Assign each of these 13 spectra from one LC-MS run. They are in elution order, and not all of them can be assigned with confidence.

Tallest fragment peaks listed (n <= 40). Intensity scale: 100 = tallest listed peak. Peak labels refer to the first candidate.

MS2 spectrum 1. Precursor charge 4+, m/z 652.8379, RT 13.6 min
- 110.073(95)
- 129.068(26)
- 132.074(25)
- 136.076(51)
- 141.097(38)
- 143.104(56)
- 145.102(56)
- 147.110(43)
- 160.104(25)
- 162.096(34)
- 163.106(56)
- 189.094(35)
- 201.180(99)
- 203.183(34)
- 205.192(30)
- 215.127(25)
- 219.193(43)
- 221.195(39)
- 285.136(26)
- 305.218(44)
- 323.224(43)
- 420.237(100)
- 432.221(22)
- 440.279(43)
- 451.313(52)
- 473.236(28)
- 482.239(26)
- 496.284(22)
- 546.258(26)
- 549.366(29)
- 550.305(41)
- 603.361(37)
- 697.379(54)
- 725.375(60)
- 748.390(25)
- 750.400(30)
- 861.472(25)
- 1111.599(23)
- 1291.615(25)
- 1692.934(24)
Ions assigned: no ion series assigned
Putative peptide: not identified

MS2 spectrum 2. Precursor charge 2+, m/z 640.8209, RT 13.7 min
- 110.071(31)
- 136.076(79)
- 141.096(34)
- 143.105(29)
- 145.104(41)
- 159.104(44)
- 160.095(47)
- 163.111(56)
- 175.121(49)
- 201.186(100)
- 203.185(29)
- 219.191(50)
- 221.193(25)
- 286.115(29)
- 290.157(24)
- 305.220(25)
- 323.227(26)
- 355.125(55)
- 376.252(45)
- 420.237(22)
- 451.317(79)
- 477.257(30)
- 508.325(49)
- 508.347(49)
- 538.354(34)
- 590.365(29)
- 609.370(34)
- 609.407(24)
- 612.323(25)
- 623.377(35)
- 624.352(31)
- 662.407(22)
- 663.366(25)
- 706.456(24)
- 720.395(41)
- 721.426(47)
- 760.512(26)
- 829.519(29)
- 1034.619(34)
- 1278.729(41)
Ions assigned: no ion series assigned
Putative peptide: unknown

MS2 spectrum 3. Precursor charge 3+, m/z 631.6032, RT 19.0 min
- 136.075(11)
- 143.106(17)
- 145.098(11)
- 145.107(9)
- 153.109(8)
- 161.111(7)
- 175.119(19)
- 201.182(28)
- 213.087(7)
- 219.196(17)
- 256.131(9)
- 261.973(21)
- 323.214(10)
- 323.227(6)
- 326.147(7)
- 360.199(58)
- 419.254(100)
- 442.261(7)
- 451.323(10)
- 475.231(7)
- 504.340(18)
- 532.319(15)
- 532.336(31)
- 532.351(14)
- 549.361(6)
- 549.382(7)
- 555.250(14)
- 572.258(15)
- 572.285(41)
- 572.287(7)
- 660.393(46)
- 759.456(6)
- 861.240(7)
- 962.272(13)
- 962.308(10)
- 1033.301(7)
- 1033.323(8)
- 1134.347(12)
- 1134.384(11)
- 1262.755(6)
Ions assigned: no ion series assigned
Putative peptide: unidentified

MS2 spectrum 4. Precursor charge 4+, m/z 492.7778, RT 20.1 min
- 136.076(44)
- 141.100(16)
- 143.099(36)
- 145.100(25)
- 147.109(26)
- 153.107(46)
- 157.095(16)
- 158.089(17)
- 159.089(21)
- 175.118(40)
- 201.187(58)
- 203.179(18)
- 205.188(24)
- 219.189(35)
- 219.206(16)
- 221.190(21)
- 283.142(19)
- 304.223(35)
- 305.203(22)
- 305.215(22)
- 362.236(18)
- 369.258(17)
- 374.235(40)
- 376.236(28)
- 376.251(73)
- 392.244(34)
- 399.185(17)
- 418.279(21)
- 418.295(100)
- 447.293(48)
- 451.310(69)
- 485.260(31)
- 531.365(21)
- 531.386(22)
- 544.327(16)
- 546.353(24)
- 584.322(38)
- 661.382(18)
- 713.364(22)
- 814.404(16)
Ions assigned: {"y1 +R": 175.118, "y2^2 +K[iTRAQ8plex]": 304.223, "b1 +[iTRAQ8plex]-S": 392.244, "y1-NH3": 158.089, "Imm-W": 159.089, "cleaved tag": 305.215}
Putative peptide: [iTRAQ8plex]-SPLSDEEIWK[iTRAQ8plex]R (0.55)

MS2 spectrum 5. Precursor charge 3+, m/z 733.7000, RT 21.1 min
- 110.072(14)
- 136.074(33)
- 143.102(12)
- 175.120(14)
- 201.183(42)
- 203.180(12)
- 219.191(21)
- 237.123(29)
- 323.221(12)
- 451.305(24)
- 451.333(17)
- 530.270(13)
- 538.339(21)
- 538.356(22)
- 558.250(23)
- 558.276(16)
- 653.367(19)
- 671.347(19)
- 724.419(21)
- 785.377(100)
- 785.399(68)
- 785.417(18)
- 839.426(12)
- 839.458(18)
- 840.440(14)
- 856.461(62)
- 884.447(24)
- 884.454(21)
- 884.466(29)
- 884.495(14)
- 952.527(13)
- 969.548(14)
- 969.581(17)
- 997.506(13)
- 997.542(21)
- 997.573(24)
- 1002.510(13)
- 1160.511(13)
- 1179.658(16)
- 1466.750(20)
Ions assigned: {"y1 +K[iTRAQ8plex]": 451.333, "y2 +S": 538.356, "y5 +AC[Carbamidomethyl]S": 856.461, "y6 +L": 969.548, "b4": 785.417, "y5-NH3": 839.426, "y6-NH3": 952.527, "Imm-Y": 136.074}
Putative peptide: [iTRAQ8plex]-GIM[Oxidation]YC[Carbamidomethyl]ALTLAC[Carbamidomethyl]SSK[iTRAQ8plex] (0.90)
Explained intensity: 21%; Bonds covered: 5 of 13; Protein's organism: Arachis hypogaea

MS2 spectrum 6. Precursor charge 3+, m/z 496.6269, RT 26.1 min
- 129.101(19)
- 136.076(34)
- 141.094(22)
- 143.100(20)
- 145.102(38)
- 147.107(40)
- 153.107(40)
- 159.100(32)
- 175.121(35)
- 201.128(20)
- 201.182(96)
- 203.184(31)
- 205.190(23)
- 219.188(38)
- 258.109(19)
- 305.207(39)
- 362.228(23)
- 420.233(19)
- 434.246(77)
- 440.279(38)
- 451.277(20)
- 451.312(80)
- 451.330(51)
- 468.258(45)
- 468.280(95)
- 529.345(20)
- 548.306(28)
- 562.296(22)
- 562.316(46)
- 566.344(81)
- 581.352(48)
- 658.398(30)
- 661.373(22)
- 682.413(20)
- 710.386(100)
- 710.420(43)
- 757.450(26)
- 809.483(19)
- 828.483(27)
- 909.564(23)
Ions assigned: {"y1 +K[iTRAQ8plex]": 451.312, "y2 +D": 566.344, "b1 +[iTRAQ8plex]-Y": 468.280, "b2 +I": 581.352, "b3 +E": 710.386, "b4 +V": 809.483, "a1": 440.279, "a3": 682.413, "Imm-Y": 136.076, "cleaved tag": 305.207}
Putative peptide: [iTRAQ8plex]-YIEVLDK[iTRAQ8plex] (0.95)
Explained intensity: 36%; Bonds covered: 6 of 6; Protein's organism: Arachis hypogaea

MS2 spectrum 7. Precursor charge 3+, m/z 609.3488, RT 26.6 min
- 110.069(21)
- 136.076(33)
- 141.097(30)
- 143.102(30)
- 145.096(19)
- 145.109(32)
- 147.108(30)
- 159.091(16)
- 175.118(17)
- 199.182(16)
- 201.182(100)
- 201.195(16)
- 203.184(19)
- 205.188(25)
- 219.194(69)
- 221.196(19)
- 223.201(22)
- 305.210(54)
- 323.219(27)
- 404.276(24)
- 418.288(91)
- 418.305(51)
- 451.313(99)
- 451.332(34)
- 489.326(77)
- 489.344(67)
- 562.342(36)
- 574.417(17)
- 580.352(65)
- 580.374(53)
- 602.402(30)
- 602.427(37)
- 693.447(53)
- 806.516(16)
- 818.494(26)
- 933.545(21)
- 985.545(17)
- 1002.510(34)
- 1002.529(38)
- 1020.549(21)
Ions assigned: {"y1 +K[iTRAQ8plex]": 451.313, "y6": 933.545, "y7 +S": 1020.549, "b1 +[iTRAQ8plex]-L": 418.305, "b3 +FQ": 693.447, "b4 +L": 806.516, "y7-H2O": 1002.529}
Putative peptide: [iTRAQ8plex]-LFQLSNPSSPK[iTRAQ8plex] (0.75)

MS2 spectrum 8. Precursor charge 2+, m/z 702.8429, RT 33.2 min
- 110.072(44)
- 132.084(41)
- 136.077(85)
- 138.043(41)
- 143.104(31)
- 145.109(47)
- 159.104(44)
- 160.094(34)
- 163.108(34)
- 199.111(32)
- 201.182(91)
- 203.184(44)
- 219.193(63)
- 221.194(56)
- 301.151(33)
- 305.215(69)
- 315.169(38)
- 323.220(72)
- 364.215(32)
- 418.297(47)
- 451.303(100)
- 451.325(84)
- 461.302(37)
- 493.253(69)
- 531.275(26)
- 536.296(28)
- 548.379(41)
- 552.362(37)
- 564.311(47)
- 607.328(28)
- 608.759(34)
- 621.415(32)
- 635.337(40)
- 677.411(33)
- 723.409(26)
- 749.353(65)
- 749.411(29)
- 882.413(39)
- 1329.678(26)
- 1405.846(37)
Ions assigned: no ion series assigned
Putative peptide: no confident match

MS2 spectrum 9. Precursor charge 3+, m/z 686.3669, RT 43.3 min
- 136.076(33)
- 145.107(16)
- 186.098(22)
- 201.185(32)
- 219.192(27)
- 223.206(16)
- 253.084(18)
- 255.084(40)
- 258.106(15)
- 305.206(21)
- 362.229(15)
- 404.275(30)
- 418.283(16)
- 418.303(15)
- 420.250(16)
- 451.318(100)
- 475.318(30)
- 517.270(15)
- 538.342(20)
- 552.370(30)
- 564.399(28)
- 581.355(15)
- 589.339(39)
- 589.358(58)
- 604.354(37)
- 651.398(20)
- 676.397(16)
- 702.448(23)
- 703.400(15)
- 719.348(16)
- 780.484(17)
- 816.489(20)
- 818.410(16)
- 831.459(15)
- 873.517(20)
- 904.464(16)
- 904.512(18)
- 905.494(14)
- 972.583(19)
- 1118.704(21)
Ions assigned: no ion series assigned
Putative peptide: no confident match

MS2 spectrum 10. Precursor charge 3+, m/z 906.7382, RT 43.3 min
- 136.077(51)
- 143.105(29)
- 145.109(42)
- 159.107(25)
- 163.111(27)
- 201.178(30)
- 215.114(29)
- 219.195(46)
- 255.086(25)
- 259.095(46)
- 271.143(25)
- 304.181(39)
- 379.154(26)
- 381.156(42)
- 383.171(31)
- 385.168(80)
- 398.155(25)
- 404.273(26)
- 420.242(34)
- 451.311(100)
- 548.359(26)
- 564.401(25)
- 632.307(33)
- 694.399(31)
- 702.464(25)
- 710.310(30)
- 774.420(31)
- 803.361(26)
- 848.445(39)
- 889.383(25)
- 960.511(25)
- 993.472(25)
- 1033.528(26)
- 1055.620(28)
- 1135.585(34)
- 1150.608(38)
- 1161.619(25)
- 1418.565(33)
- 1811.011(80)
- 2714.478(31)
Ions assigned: no ion series assigned
Putative peptide: not identified

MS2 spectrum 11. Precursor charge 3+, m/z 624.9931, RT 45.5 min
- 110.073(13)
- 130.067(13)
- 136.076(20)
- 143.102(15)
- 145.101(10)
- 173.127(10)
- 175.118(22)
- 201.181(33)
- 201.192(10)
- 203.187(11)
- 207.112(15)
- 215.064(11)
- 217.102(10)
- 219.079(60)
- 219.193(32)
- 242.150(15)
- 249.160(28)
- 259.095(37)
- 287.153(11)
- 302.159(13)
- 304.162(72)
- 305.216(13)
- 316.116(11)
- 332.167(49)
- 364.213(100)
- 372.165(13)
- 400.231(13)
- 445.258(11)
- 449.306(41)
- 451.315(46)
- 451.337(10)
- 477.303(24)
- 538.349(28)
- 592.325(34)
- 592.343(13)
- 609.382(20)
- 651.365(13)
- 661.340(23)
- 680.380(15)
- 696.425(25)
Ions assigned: no ion series assigned
Putative peptide: unassigned

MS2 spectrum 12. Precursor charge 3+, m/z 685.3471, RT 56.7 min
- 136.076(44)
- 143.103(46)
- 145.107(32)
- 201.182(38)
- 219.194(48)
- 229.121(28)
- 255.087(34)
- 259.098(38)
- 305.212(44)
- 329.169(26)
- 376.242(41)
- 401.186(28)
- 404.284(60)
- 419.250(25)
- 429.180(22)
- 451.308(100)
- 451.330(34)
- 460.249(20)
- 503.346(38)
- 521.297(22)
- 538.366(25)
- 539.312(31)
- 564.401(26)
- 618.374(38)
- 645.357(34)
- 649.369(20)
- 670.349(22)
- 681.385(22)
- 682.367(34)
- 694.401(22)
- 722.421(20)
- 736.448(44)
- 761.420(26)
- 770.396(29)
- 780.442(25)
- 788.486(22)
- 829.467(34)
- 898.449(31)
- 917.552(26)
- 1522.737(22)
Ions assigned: no ion series assigned
Putative peptide: none found

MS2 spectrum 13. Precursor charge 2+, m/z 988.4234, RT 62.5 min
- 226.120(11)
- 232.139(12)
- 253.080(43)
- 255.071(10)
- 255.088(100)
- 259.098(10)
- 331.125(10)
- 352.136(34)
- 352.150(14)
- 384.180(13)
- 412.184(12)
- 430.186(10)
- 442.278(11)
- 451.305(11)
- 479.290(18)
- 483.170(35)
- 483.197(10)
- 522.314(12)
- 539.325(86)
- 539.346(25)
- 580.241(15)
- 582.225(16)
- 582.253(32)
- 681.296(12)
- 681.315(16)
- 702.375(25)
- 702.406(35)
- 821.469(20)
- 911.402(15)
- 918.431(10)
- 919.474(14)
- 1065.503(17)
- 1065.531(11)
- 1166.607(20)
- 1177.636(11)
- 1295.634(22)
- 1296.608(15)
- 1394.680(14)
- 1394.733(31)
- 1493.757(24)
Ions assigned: no ion series assigned
Putative peptide: unidentified

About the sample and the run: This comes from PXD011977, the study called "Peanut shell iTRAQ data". The material is from Arachis hypogaea. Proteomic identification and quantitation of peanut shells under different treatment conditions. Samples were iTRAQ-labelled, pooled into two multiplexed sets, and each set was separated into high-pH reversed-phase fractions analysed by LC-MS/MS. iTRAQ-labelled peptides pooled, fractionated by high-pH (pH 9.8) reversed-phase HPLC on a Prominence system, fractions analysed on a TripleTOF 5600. Experimental condition: run type: fraction series; material: shell; extract: high-pH reversed-phase peptide fraction; itraq channels: mixed treatment conditions. Proteolysis was carried out with trypsin. What were the spectra measured on? TripleTOF 5600.